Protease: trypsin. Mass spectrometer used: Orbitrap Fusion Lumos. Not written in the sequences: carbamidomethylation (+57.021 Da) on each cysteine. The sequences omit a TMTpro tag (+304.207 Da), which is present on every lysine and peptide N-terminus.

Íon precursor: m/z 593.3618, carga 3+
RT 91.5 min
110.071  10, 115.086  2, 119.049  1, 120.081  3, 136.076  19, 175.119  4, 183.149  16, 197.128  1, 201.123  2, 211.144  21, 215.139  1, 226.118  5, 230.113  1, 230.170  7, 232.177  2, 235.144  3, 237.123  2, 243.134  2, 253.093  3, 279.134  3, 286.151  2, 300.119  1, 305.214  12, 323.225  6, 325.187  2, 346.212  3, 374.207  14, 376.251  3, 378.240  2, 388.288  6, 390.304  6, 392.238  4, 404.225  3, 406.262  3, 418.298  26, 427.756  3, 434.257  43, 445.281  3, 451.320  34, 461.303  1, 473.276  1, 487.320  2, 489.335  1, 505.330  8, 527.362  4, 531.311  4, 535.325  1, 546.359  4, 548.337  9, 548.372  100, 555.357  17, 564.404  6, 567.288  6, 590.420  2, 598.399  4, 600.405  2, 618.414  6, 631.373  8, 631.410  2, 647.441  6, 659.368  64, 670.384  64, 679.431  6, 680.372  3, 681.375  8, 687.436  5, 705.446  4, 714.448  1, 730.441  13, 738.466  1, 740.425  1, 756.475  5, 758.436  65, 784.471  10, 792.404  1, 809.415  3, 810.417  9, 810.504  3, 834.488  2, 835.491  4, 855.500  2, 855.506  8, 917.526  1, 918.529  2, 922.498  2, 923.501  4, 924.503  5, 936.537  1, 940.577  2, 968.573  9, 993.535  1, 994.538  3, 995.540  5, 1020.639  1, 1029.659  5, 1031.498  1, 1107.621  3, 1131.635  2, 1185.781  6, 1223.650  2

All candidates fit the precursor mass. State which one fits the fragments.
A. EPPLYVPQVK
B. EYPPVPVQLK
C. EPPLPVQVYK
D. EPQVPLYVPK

Option: D; peptide: EPQVPLYVPK.

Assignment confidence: almost certain, 99%
Explained peaks:
136.076  imm(Y)
183.149  internal PL-CO
197.128  internal VP
211.144  internal PL
226.118  internal PQ
305.214  tag ion
325.187  internal PQV
374.207  internal PLY
406.262  a1
434.257  b1
451.320  y1
473.276  internal VPLY
531.311  b2
535.325  internal PQVPL
548.372  y2
631.373  a3
647.441  y3
659.368  b3
730.441  a4
740.425  b4-H2O
758.436  b4
810.504  y4
940.577  a6
968.573  b6
1020.639  y6
1131.635  b7